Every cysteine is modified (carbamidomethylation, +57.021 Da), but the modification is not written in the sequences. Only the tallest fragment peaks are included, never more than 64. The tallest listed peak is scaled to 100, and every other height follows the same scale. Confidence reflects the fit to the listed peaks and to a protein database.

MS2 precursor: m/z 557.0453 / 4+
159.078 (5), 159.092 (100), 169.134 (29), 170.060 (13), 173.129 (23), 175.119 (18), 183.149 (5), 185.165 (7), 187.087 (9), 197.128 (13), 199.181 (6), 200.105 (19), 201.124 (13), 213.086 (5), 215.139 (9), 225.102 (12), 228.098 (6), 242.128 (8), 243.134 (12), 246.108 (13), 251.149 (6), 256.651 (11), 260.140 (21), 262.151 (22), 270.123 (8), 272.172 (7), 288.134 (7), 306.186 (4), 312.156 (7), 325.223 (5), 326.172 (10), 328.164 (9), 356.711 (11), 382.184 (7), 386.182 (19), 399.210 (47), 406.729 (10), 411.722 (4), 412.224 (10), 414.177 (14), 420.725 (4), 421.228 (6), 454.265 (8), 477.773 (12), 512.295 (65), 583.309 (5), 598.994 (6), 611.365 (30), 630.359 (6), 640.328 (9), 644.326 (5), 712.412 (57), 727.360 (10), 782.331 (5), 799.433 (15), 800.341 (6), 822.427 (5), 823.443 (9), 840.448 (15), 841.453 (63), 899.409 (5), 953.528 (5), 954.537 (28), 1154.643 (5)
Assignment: SGTWPVKEGESLLETVLHSR
Confidence: firm
PTMs: none | Molecular formula: C98H157N27O32 | Share of listed intensity explained: 77% | Protein match: Phenylacetic acid degradation NADH oxidoreductase (paaE, Q700Z0) | Protein positions: 272-291 | Taxon: Streptomyces peucetius | Measured neutral mass: 2224.152 Da
Ions assigned: 159.078 = internal GT; 159.092 = Imm-W; 169.134 = internal PV-CO; 173.129 = internal SL-CO; 175.119 = y_1; 197.128 = internal PV; 201.124 = internal SL; 215.139 = internal LE-CO; 228.098 = b_3-H2O; 243.134 = internal LE; 246.108 = b_3; 251.149 = internal LH; 256.651 = y_4²⁺; 260.140 = internal TW-CO; 262.151 = y_2; 270.123 = internal TW-H2O; 288.134 = internal TW; 306.186 = y_5²⁺; 325.223 = internal PVK; 356.711 = y_6²⁺; 382.184 = y_3-NH3; 399.210 = y_3; 412.224 = y_7-H2O²⁺; 414.177 = b_4-H2O; 421.228 = y_7²⁺; 454.265 = internal PVKE; 477.773 = y_8²⁺; 512.295 = y_4; 611.365 = y_5; 640.328 = internal PVKEGE; 712.412 = y_6; 799.433 = y_14²⁺; 823.443 = y_7-H2O; 840.448 = y_15-NH3²⁺; 841.453 = y_7; 954.537 = y_8

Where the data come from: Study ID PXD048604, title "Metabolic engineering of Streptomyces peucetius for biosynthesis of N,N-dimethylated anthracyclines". Sample organism: Streptomyces peucetius subsp. caesius. The digest was prepared with trypsin. For these measurements the instrument was Q Exactive HF and fragmentation was done by HCD.